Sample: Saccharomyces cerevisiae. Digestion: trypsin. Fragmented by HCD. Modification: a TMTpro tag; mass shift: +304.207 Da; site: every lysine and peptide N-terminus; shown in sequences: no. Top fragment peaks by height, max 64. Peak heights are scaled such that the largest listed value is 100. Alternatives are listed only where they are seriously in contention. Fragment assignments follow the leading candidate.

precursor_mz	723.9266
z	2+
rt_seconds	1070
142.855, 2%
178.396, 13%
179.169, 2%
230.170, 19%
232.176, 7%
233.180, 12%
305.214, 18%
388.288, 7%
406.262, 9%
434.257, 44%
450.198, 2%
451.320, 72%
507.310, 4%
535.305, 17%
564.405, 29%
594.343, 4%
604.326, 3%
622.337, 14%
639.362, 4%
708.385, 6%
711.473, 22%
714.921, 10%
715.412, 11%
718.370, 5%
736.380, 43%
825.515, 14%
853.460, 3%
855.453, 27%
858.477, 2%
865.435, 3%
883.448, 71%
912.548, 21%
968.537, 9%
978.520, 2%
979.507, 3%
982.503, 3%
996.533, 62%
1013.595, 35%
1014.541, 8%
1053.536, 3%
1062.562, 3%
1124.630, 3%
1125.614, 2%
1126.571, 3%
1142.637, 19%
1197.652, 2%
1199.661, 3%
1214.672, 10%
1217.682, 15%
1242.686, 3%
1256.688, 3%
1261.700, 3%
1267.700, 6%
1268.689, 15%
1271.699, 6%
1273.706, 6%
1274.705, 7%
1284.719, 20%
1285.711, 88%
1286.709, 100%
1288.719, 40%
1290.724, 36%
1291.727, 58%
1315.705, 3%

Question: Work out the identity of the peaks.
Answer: y(1) at 451.320, y(2) at 564.405, y(3) at 711.473, y(4) at 825.515, y(5) at 912.548, y(6) at 1013.595, b(1) at 434.257, b(2) at 535.305, b(3) at 622.337, b(4) at 736.380, b(5) at 883.448, b(6) at 996.533, b(3)-H2O at 604.326, b(4)-H2O at 718.370, b(5)-H2O at 865.435, b(6)-H2O at 978.520, b(6)-NH3 at 979.507, a(1) at 406.262, a(3) at 594.343, a(4) at 708.385, a(5) at 855.453, a(6) at 968.537, precursor-H2O++ at 714.921, precursor-NH3++ at 715.412, int(TSNF) at 450.198, whole tag at 305.214

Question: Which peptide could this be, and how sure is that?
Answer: ETSNFIK (very high)